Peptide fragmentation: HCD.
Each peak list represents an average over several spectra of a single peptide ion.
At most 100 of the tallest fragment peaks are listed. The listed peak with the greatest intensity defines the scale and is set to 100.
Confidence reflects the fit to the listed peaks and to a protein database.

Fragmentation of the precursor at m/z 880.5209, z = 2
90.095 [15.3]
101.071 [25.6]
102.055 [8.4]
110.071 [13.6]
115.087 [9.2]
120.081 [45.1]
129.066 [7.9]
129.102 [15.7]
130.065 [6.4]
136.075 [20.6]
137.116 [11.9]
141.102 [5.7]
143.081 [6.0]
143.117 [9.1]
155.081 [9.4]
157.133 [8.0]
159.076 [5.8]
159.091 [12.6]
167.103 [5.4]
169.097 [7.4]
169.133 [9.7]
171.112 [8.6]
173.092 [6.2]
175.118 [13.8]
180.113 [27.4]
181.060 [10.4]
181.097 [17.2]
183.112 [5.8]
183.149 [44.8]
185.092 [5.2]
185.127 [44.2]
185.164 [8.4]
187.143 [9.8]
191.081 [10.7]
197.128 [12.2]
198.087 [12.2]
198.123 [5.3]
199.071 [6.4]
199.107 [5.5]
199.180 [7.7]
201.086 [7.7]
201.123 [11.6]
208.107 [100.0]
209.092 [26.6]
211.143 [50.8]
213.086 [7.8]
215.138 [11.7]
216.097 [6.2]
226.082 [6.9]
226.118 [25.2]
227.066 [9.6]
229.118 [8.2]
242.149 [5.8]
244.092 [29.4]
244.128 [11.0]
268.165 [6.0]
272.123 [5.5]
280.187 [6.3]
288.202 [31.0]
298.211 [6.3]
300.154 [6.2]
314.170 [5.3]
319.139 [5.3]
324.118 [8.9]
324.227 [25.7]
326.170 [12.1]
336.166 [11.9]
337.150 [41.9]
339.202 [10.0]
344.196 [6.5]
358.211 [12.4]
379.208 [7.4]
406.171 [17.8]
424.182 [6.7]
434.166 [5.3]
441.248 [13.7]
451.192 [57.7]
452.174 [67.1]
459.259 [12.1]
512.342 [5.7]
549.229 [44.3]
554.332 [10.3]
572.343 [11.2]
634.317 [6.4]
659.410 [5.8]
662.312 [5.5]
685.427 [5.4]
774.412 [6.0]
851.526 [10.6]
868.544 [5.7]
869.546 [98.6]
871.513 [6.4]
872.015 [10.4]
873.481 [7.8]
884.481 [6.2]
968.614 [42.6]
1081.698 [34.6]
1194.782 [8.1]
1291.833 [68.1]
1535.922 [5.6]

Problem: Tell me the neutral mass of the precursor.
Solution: M = (m/z − 1.00728) × 2 = 1759.027 Da.

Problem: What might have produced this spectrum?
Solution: QPQDPLLVPLFTLIR[+10.0083]
Reliability: confident, 99%

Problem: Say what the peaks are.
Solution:
101.07: a1
120.08: imm. F
169.13: internal VP-CO
183.15: internal PL-CO
185.09: internal DP-CO
185.13: y1
187.14: internal TL-CO
197.13: internal VP
198.12: a2
208.11: b2-H2O
209.09: b2-NH3
211.14: internal PL
213.09: internal DP
215.14: internal TL
216.10: internal QD-CO
226.12: b2
244.09: internal QD
298.21: y2
324.23: internal PLL
326.17: internal DPL
336.17: b3-H2O
337.15: b3-NH3
358.21: internal PLF
451.19: b4-H2O
452.17: b4-NH3
459.26: internal PLFT
512.34: y4
549.23: b5-NH3
572.34: internal PLFTL
659.41: y5
662.31: b6-NH3
685.43: internal PLFTLI
774.41: b7-H2O
869.55: y7
871.51: parent-H2O²⁺
872.02: parent-H2O²⁺ iso1
873.48: b8-H2O
968.61: y8
1081.70: y9
1194.78: y10
1291.83: y11

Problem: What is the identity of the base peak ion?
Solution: The ion at m/z 208.107 is b2-H2O, corresponding to the first 2 residues (QP), charge 1+ after loss of water.

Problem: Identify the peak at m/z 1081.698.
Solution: For m/z 1081.698, the assignment is y9: the last 9 residues (LVPLFTLIR), charge 1+.

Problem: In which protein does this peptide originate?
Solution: Chaperone protein YcdY (ycdY, P75915), residues 18 to 32.

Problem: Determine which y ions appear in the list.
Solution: y1, y2, y4, y5, y7, y8, y9, y10 and y11.